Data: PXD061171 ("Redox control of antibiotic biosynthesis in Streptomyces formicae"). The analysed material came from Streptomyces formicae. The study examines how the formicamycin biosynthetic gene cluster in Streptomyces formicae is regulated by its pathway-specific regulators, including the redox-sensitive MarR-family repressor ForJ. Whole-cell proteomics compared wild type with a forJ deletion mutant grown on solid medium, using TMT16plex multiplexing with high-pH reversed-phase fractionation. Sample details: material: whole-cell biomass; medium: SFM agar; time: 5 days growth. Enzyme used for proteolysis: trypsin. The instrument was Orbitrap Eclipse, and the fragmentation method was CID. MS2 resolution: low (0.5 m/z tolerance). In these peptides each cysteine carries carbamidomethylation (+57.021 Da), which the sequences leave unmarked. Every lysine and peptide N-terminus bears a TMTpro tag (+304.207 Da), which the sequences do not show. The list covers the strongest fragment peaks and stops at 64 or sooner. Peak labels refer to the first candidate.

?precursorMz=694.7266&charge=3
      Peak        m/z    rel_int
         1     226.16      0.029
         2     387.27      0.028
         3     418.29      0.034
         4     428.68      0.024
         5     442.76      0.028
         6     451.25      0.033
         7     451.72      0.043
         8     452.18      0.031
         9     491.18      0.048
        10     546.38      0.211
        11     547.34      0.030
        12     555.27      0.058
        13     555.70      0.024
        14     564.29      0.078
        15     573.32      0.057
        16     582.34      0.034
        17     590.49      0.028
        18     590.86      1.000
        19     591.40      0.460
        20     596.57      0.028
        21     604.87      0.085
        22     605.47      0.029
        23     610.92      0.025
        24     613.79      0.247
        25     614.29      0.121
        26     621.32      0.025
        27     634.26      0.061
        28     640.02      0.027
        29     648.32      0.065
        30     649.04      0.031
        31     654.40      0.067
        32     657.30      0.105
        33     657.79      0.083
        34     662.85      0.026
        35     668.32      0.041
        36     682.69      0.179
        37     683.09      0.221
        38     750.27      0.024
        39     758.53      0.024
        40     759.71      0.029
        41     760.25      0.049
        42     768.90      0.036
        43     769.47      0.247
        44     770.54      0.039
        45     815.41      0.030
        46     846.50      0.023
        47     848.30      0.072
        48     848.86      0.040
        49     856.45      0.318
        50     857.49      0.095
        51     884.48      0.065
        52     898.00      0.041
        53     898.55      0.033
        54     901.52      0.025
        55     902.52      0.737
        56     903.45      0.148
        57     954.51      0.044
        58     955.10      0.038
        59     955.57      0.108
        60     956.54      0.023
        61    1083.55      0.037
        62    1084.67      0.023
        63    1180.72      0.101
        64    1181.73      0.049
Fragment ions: {"y3": 387.27, "b1": 418.29, "b2": 546.38, "b2 13C": 547.34, "b8^2": 564.29, "y4": 573.32, "y10^2": 590.86, "b9-H2O^2": 604.87, "b9^2": 613.79, "b10^2": 657.30, "y12^2": 662.85, "b4": 758.53, "y14^2": 768.90, "y6": 769.47, "y6 13C": 770.54, "b5": 815.41, "y7": 856.45, "y7 13C": 857.49, "b6-H2O": 884.48, "b14^2": 898.00, "b6": 902.52, "b6 13C": 903.45, "b15^2": 954.51, "y8": 955.57, "y8 13C": 956.54, "y9": 1083.55, "y9 13C": 1084.67, "y10": 1180.72, "y10 13C": 1181.73}
Best hit: IQPDGSPQVSPVWVLR [confident]
Chemical formula: C89[13C]7H153N23[15N]2O26
Precursor mass error: -0.7 ppm
Share of listed intensity explained: 65%
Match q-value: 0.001
Cleavage: one end was not made by the enzyme